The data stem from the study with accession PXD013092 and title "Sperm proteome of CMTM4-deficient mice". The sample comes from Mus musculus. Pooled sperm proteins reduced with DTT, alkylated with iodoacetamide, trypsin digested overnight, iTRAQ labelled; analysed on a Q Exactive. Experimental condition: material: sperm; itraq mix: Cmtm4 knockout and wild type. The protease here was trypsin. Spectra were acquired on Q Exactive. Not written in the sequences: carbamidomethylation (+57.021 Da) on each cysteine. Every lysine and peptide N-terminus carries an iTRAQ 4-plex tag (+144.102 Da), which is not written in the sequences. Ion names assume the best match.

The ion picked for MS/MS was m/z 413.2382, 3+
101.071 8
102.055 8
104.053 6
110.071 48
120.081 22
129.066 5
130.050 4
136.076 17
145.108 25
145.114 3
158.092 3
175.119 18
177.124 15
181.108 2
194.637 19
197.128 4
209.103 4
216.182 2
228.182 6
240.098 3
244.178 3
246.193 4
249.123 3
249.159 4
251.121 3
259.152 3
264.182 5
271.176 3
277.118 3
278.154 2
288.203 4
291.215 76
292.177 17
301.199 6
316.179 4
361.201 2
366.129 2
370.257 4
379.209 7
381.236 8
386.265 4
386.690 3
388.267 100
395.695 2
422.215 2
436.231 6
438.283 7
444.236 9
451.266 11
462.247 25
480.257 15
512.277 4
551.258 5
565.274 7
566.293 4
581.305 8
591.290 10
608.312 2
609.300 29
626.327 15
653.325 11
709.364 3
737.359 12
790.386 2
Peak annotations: y2 at 388.267, y1 at 291.215, b4 at 609.300, cleaved tag at 145.108, b3-H2O at 462.247, immonium F at 120.081, y2(2+) at 194.637, b1 at 292.177, b3 at 480.257, b5 at 737.359, b4-H2O at 591.290, a4 at 581.305, immonium E at 102.055, immonium Q at 101.071, b2 at 379.209, a1 at 264.182, y2-H2O at 370.257, a5 at 709.364, b2-H2O at 361.201
Top candidate: FSTEQLPK, almost certain, 99%
Error: -2.4 ppm
Share of listed intensity explained: 58%
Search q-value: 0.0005
Source protein: Transcription factor A, mitochondrial (Tfam, P40630)
Stretches of unproven order: none